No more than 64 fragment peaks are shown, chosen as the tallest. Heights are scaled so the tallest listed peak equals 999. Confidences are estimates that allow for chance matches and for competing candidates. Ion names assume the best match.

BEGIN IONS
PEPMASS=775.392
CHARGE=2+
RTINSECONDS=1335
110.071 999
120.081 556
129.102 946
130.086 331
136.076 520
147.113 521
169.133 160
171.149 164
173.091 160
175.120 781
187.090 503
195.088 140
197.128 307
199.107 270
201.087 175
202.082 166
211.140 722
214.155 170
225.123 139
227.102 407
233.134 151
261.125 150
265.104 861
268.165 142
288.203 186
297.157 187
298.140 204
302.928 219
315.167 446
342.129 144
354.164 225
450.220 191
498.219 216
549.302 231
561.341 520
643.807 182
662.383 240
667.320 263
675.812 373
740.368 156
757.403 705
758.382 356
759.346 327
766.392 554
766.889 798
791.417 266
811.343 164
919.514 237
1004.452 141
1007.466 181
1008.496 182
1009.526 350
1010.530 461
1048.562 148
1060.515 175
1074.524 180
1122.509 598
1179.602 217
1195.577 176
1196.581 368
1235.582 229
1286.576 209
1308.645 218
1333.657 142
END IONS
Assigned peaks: 175.120 -> y1 +R; 549.302 -> y5; 662.383 -> y6 +I; 791.417 -> y7 +E; 919.514 -> y8 +K; 1048.562 -> y9 +E; 1179.602 -> y10 +M; 1308.645 -> y11 +E; 225.123 -> b2-NH3; 354.164 -> b3-NH3; 214.155 -> a2; 766.392 -> precursor-H2O²⁺; 766.889 -> precursor-NH3²⁺
Proposed peptides:
* QLEMEKEIVSSTR (0.90)
PTMs: none
Chemical formula: C64H112N18O24S
Monoisotopic mass: 1548.7818 Da
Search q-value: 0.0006
Source protein: Early endosome antigen 1 (EEA1, Q15075)
Neutral mass: 1548.769 Da

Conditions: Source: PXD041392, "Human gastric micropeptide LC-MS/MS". This one is from Homo sapiens. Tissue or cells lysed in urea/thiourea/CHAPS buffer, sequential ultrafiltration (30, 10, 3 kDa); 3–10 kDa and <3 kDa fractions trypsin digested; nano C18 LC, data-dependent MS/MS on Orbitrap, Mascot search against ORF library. The sample: extract: 3-10 kDa ultrafiltration fraction. Cleavage enzyme: trypsin. Note that the data were acquired on Orbitrap Fusion Lumos with HCD fragmentation.